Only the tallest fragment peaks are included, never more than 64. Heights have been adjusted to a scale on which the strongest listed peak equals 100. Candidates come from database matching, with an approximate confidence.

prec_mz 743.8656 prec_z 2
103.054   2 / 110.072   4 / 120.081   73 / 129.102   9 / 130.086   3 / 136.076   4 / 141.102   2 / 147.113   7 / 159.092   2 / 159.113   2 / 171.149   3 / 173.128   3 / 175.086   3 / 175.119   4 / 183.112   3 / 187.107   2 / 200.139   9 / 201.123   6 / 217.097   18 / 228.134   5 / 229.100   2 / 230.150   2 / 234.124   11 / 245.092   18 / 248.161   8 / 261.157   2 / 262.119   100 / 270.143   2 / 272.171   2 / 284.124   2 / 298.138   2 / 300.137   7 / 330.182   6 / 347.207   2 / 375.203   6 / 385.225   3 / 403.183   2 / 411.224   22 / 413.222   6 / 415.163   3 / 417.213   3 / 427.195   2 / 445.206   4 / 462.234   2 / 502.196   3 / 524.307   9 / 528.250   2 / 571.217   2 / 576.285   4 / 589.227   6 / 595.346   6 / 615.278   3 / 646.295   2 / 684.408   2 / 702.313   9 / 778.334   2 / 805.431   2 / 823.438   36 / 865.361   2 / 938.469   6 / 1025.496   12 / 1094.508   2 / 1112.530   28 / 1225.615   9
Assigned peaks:
mz,ion
120.081,Imm-F
129.102,y1-H2O
130.086,y1-NH3
136.076,Imm-Y
147.113,y1
173.128,int. IS-CO
183.112,int. IS-H2O
200.139,int. NI-CO
201.123,int. IS
228.134,int. NI
229.100,int. PM
230.150,y2-H2O
234.124,a2
245.092,b2-NH3
248.161,y2
262.119,b2
300.137,int. PMA
347.207,a3
375.203,b3
403.183,int. ISSD
411.224,y3
413.222,int. PMAI
415.163,int. DPMA
445.206,b4-NH3
462.234,b4
524.307,y4
576.285,int. PMAIY
595.346,y5
805.431,y7-H2O
823.438,y7
938.469,y8
1025.496,y9
1112.530,y10
1225.615,y11
Sequence: FNISSDPMAIYTK [99%]
Modified residues: none
Elemental formula: C67H103N15O21S
Error: -0.5 ppm
Bonds covered: 10 of 12
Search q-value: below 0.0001
Organism: Myxococcus xanthus
Observed mass: 1485.717 Da

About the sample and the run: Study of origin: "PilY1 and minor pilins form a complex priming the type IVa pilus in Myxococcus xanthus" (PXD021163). The specimen is from Myxococcus xanthus DK 1622. Sample conditions: strain: DK1622 derivative. The protein sample was treated with trypsin for digestion. MS used: Q Exactive.